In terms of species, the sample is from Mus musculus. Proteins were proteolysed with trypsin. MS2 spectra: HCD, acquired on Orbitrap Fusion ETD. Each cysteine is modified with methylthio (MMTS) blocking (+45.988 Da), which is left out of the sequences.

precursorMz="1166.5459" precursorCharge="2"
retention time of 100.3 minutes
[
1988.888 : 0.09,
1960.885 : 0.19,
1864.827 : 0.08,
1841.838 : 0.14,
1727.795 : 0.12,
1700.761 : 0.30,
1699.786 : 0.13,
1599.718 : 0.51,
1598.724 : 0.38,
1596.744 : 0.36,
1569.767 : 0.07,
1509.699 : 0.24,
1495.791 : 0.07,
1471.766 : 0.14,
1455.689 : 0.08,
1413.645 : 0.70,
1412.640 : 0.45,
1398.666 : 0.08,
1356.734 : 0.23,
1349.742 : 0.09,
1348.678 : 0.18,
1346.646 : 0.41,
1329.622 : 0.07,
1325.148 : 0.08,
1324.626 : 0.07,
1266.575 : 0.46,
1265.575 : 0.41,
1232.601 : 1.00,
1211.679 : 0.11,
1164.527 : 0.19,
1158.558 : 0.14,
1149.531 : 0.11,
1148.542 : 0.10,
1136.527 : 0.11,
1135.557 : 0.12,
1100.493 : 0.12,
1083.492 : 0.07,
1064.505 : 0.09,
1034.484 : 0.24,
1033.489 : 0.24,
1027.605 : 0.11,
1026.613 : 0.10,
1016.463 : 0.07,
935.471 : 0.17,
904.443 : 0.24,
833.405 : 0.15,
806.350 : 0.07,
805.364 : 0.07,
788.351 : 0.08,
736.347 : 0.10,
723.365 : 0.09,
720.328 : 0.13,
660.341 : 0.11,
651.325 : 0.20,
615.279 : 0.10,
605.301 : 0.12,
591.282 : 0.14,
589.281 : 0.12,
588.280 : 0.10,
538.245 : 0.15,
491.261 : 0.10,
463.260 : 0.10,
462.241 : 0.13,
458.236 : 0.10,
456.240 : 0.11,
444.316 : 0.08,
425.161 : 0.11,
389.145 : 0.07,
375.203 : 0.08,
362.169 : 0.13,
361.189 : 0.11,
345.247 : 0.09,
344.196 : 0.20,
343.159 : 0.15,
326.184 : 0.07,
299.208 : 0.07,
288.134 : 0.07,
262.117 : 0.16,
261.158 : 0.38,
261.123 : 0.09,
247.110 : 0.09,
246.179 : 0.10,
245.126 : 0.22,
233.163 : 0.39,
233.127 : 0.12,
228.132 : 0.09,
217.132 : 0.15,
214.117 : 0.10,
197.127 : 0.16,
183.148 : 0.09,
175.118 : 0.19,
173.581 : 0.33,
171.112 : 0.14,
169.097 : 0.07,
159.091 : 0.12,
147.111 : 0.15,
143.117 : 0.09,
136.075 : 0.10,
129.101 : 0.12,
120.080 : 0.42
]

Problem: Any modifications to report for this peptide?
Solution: No modification to report.

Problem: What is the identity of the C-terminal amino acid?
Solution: R = arginine.

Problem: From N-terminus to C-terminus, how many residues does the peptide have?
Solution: It has 20 residues.

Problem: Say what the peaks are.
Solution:
175.12	y1
425.16	y3
538.25	y4
651.33	y5
935.47	y8
1064.51	y9
1135.56	y10
1232.60	y11
1346.65	y12
1509.70	y13
1596.74	y14
1727.80	y15
1841.84	y16
1988.89	y17
245.13	b2
344.20	b3
491.26	b4
605.30	b5
736.35	b6
1100.49	b9
1329.62	y12-NH3
326.18	b3-H2O
588.28	b5-NH3
805.36	b7-H2O
806.35	b7-NH3
217.13	a2
458.24	internal PVFN
120.08	F immonium
136.08	Y immonium

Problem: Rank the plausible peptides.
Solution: FPVFNMSYNPAENAVLLCTR (confident)
Probable second peptide in the scan: VASNPYTWFTMEALEETWR (2+), giving b2 171.11, y3 462.24, y4 591.28, y5 720.33, y6 833.41, y7 904.44, y8 1033.49, y9 1164.53, y10 1265.58, y11 1412.64, y12 1598.72